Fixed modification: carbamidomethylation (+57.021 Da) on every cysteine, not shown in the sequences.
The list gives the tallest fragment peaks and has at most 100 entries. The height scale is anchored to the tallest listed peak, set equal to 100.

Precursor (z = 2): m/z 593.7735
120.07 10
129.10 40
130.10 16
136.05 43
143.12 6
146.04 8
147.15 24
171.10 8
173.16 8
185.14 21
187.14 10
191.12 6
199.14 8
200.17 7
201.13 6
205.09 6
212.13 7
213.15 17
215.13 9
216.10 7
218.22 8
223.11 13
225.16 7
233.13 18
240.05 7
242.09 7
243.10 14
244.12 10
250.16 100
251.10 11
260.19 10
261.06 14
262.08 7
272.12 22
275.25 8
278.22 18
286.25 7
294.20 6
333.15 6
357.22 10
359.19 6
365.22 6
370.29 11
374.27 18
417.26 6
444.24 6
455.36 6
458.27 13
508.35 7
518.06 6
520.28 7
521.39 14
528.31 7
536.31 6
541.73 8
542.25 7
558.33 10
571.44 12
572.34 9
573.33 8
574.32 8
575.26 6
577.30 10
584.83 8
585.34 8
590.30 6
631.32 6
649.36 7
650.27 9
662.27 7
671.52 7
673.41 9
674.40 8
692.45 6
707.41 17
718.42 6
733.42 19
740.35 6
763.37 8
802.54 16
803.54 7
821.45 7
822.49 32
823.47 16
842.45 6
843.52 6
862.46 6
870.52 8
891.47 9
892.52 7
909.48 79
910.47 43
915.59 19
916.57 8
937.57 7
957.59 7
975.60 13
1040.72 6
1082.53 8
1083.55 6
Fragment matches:
120.07	immonium F
129.10	y1-H2O+
136.05	immonium Y
147.15	y1+
250.16	a2+
260.19	y2+ or b2-H2O+
261.06	b2-NH3+
278.22	b2+
357.22	y3-NH3+
365.22	b3+
374.27	y3+
521.39	y4+
577.30	b5-H2O+
584.83	precursor-H2O++
707.41	y6+
822.49	y7+
823.47	y7+ isotope
891.47	y8-H2O+
909.48	y8+
910.47	y8+ isotope
Leading candidate: NYSDDAFNIK - 0.99
Modifications: none
Theoretical neutral mass: 1185.5302 Da
Precursor mass error: +1.9 ppm
Cleavages seen: 6 of 9
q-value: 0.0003
From protein: Uncharacterized protein (Nmar_1451, A9A3T5)
Measured neutral mass: 1185.532 Da
Stretches of unproven order: N1-Y2, D5-A6, N8-I9

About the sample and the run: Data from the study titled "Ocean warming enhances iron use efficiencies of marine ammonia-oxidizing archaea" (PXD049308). Species of origin: Nitrosopumilus maritimus SCM1. Sample conditions: strain: SCM1; material: whole cells; medium: trace metal clean medium with 1 mM ammonia. Digestion protease: trypsin. Acquired on Orbitrap Fusion. Expect fragment mass errors of up to 0.5 m/z.